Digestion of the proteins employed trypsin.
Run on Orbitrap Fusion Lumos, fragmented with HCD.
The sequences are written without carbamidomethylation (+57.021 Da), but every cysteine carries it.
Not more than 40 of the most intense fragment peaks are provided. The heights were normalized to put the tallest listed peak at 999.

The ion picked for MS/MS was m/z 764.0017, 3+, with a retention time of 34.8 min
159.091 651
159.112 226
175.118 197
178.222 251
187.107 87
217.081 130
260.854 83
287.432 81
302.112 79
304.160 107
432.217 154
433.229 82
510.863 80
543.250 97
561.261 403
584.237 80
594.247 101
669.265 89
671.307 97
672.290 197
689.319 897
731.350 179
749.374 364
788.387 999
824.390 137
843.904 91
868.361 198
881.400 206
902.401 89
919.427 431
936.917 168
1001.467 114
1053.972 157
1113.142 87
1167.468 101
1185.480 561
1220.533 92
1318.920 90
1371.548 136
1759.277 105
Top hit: MGEVHDGAATTDWMVQEQER (high)
Mods: none | Molecular formula: C94H144N28O35S2 | Error: +1.8 ppm | Bonds covered: 11 of 19 | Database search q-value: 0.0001 | Stretches of unproven order: M1-D6, G7-A9
Fragment assignments: 175.118 [y1 +R], 304.160 [y2 +E], 432.217 [y3 +Q], 561.261 [y4 +E], 689.319 [y5 +Q], 788.387 [y6 +V], 919.427 [y7 +M], 1220.533 [y9 +DW], 669.265 [b6], 868.361 [b9 +GAA], 1185.480 [b12 +TTD], 1371.548 [b13 +W], 543.250 [y4-H2O], 671.307 [y5-H2O], 672.290 [y5-NH3], 902.401 [y7-NH3], 1167.468 [b12-H2O], 584.237 [b12-H2O^2+], 217.081 [TD internal], 302.112 [DW internal], 159.091 [imm. W]